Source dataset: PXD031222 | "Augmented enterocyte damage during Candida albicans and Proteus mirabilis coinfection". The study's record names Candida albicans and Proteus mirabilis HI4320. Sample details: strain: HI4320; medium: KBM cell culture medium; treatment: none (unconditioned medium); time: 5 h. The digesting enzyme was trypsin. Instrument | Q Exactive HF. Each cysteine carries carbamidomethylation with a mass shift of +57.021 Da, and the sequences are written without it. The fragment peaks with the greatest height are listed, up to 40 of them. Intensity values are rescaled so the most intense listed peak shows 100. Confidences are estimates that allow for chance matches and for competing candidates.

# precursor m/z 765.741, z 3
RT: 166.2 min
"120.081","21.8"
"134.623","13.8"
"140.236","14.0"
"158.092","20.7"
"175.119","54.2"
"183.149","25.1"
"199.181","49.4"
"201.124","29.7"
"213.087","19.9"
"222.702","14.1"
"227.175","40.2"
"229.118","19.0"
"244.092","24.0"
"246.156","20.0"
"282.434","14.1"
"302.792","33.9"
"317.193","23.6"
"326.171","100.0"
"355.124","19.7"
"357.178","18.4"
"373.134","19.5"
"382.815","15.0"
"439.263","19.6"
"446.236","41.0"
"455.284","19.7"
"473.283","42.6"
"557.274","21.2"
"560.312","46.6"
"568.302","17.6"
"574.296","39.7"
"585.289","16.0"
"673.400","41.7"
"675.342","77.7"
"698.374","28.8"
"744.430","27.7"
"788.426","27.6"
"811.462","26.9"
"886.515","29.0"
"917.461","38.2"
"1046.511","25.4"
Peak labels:
internal-DLP	326.171
y6	675.342
y1	175.119
a2	199.181
y4	446.236
b2	227.175
y5	574.296
y8	917.461
internal-VE-CO	201.124
b6	698.374
y7	788.426
b7	811.462
y9	1046.511
internal-QD	244.092
y3	317.193
y5-NH3	557.274
y1-NH3	158.092
y2	246.156
internal-EQD-H2O	355.124
b4	455.284
internal-EQD	373.134
internal-VE	229.118
internal-VEQ	357.178
Leading candidate: IIVEQDLPLDIEELTQEAAR, probability 99%
Modified residues: none; Monoisotopic mass: 2294.2006 Da; Intensity explained: 66%; Bond coverage: 13 of 19; Protein: Glycine--tRNA ligase beta subunit (glyS, B4EZ95); Protein positions: 490-509; Organism: Proteus mirabilis; Order not fixed by the main ion series: V3-E4, Q5-D6, P8-I11